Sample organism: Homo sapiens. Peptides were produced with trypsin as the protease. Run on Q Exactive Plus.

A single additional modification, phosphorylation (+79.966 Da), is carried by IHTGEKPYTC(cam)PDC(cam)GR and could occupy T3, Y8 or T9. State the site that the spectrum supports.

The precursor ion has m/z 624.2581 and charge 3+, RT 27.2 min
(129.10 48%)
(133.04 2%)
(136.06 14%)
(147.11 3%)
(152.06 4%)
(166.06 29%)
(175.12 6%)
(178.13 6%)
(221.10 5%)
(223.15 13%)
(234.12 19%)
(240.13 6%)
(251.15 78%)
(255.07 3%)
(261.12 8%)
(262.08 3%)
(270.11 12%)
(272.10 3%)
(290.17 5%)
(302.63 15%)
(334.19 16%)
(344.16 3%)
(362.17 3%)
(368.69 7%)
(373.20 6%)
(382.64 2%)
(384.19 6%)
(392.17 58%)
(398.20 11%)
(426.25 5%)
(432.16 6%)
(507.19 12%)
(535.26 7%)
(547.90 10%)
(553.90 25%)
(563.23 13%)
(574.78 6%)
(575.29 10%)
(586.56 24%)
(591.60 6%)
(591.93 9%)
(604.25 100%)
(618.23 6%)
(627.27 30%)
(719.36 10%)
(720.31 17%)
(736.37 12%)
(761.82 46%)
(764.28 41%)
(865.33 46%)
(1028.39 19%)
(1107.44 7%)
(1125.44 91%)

The peptide is IHT(ph)GEKPYTC(cam)PDC(cam)GR, with the modification on T3. Putting the modification on T3 matches y10++ at 627.27, y8 at 1028.39 and y9 at 1125.44; putting it on Y8 does not. Modification at T3 explains y10++ at 627.27, y7 at 865.33 and y9 at 1125.44; modification at T9 does not.

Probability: 99%
Labelled peaks: 175.12 -> y1; 392.17 -> y3; 507.19 -> y4; 604.25 -> y5; 302.63 -> y5++; 764.28 -> y6; 382.64 -> y6++; 865.33 -> y7; 1028.39 -> y8; 1125.44 -> y9; 563.23 -> y9++; 627.27 -> y10++; 720.31 -> y12++; 586.56 -> y14+++; 251.15 -> b2; 432.16 -> b3; 618.23 -> b5; 1107.44 -> y9-H2O; 761.82 -> y13-H3PO4++; 334.19 -> b3-H3PO4; 373.20 -> b7-H3PO4++; 223.15 -> a2; 591.60 -> precursor-H3PO4+++; 261.12 -> internal-PY; 262.08 -> internal-TC(cam); 344.16 -> internal-PYT-H2O; 362.17 -> internal-PYT; 133.04 -> immonium C(cam); 591.93 -> precursor-H3PO4+++ iso1